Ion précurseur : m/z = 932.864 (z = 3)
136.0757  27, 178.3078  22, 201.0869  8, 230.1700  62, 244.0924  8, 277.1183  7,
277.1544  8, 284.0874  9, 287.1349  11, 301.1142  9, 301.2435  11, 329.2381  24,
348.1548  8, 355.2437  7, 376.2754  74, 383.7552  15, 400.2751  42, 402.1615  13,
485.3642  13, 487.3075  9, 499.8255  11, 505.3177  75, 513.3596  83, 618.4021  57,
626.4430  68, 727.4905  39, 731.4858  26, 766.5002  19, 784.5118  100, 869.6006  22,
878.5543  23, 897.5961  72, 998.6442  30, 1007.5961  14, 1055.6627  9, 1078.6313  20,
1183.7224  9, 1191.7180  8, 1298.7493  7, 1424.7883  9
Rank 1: (+229.16)-VALITGITGQDGSYLAEFLLEK(+229.16)
Match probability: 99%
Chemical formula: C123[13C]8H212N26[15N]2O38
Bonds covered: 19 of 21
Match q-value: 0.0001
Source protein: GDP-mannose 4,6 dehydratase (Gmds, Q8K0C9)
Organism: Mus musculus
Neutral mass: 2795.570 Da
Order not fixed by the main ion series: G12-Y14
Marked peaks:
136.0757,imm Y
201.0869,int. AE
230.1700,cleaved tag
244.0924,int. QD
277.1183,int. EF
277.1544,int. YL
287.1349,int. TGQ
301.1142,int. GQD
301.2435,a(1)
329.2381,b(1)
348.1548,int. AEF
376.2754,y(1)
400.2751,b(2)
402.1615,int. TGQD
485.3642,a(3)
487.3075,y(2)-H2O
505.3177,y(2)
513.3596,b(3)
618.4021,y(3)
626.4430,b(4)
727.4905,b(5)
731.4858,y(4)
766.5002,b(6)-H2O
784.5118,b(6)
869.6006,a(7)
878.5543,y(5)
897.5961,b(7)
998.6442,b(8)
1007.5961,y(6)
1055.6627,b(9)
1078.6313,y(7)
1183.7224,b(10)
1191.7180,y(8)
1298.7493,b(11)
1424.7883,b(13)-H2O

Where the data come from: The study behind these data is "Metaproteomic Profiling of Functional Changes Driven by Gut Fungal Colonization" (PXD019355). The material is from Mus musculus. Jejunal tissue lysed by bead-beating, trypsin digested, TMT 6-plex labelled, C18 nanoLC 120 min gradient, Orbitrap Fusion Lumos with MS2 and MS3 (SPS) acquisition. The sample: material: jejunal tissue. Digested with trypsin. Peptides were fragmented with HCD and the spectra were recorded on Orbitrap Fusion Lumos.